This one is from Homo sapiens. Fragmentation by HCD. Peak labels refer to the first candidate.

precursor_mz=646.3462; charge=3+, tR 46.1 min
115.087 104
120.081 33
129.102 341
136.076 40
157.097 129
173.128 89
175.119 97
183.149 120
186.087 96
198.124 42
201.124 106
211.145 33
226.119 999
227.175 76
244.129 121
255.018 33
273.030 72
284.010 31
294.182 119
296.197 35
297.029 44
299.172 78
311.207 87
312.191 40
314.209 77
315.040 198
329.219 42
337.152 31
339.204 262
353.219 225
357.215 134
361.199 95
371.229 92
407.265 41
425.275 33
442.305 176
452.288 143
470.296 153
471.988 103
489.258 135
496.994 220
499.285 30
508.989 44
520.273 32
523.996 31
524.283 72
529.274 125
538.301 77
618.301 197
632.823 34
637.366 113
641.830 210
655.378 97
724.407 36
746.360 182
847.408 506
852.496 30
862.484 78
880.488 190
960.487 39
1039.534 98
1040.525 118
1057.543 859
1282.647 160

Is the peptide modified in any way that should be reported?
Negative.

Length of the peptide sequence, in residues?
17 residues long.

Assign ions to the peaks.
129.102 (a2), 157.097 (b2), 173.128 (int(SL-CO)), 175.119 (y1), 183.149 (int(PL-CO)), 186.087 (int(GQ)), 201.124 (int(SL)), 211.145 (int(PL)), 226.119 (b3-H2O), 227.175 (int(LL)), 244.129 (b3), 294.182 (int(PLT-H2O)), 296.197 (int(SLL-H2O)), 299.172 (int(LGQ)), 312.191 (int(PLT)), 314.209 (int(SLL)), 329.219 (a4), 339.204 (b4-H2O), 357.215 (b4), 361.199 (y2), 371.229 (int(SLLG)), 442.305 (a5), 452.288 (b5-H2O), 470.296 (b5), 489.258 (y3), 520.273 (y8-H2O 2+), 529.274 (y8 2+), 618.301 (y4), 632.823 (y10-H2O 2+), 637.366 (b7-H2O), 641.830 (y10 2+), 655.378 (b7), 746.360 (y5), 847.408 (y6), 852.496 (a9), 862.484 (b9-H2O), 880.488 (b9), 960.487 (y7), 1039.534 (y8-H2O), 1040.525 (y8-NH3), 1057.543 (y8), 1282.647 (y10)

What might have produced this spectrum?
GVSLLGQPQPLTQEQWR (99%)

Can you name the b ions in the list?
b2, b3, b4, b5, b7 and b9.

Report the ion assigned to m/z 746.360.
The peak at m/z 746.360 comes from y5, that is, the last 5 residues (QEQWR), charge 1+.